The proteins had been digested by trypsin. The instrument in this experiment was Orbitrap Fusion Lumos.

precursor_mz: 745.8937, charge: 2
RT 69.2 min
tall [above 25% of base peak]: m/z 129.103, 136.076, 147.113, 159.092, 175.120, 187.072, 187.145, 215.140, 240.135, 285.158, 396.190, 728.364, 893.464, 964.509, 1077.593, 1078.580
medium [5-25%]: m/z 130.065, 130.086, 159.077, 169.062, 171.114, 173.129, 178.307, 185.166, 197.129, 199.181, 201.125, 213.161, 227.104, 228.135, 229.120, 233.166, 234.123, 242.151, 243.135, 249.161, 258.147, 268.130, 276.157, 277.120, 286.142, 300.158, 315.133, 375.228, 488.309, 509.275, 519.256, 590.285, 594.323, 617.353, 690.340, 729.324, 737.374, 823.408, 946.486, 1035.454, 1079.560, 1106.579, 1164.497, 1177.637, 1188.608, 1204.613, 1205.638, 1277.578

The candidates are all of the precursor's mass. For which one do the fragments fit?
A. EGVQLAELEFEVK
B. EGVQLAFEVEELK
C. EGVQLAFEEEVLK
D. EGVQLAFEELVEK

D
Matching the b and y ions to the spectrum gives 8 for A, 8 for B, 9 for C and 11 for D.

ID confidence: 0.99
Fragment matches:
* 147.113 = y1 +K
* 276.157 = y2 +E
* 375.228 = y3 +V
* 488.309 = y4 +L
* 617.353 = y5 +E
* 893.464 = y7 +FE
* 964.509 = y8 +A
* 1077.593 = y9 +L
* 1205.638 = y10 +Q
* 187.072 = b2 +EG
* 286.142 = b3 +V
* 129.103 = y1-H2O
* 130.086 = y1-NH3
* 946.486 = y8-H2O
* 1188.608 = y10-NH3
* 594.323 = y10-H2O++
* 169.062 = b2-H2O
* 268.130 = b3-H2O
* 396.190 = b4-H2O
* 509.275 = b5-H2O
* 728.364 = b7-NH3
* 159.077 = a2
* 258.147 = a3
* 737.374 = parent-NH3++
* 185.166 = int LV-CO
* 201.125 = int VE-CO
* 213.161 = int LV
* 215.140 = int EL-CO
* 228.135 = int VQ
* 229.120 = int VE
* 242.151 = int QL
* 243.135 = int EL
* 277.120 = int FE
* 285.158 = int GVQ